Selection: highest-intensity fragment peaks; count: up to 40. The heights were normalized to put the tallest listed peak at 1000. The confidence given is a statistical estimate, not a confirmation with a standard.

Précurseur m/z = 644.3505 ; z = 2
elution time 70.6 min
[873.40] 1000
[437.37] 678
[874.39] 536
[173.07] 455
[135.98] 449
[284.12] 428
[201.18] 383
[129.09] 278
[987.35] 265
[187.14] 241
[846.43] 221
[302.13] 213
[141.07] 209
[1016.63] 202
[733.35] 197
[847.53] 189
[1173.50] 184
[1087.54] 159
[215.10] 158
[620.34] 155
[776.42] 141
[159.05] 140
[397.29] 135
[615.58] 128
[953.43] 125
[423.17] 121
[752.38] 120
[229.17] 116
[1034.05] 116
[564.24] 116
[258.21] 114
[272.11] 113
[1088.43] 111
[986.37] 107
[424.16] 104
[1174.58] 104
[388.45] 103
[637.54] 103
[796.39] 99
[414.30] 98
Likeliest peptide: SITLPPDEIFR - good
Modifications: none
Calculated mass: 1286.6871 Da
Intensity explained: 50%
Cleavages seen: 5 of 10
Neutral mass: 1286.686 Da
Residues whose order the peaks leave open: S1-I2, P6-D7, E8-R11
Fragment annotation:
y4: 564.24
y6: 776.42
y7: 873.40
y7(2+): 437.37
y8: 986.37
y9: 1087.54
b2: 201.18
b3: 302.13
b3-H2O: 284.12
b4-H2O: 397.29
a2: 173.07
y7 iso1: 874.39
y9 iso1: 1088.43

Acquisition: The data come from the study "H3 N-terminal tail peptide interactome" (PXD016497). The biological material was derived from Xenopus laevis. Sample details: material: egg extract; extract: biotinylated H3.3 N-terminal tail peptide pull-down, streptavidin beads. Digestion enzyme: trypsin. Instrument: Orbitrap Fusion (fragmentation by HCD). Fragments were measured at unit resolution, so match them within 0.5 m/z.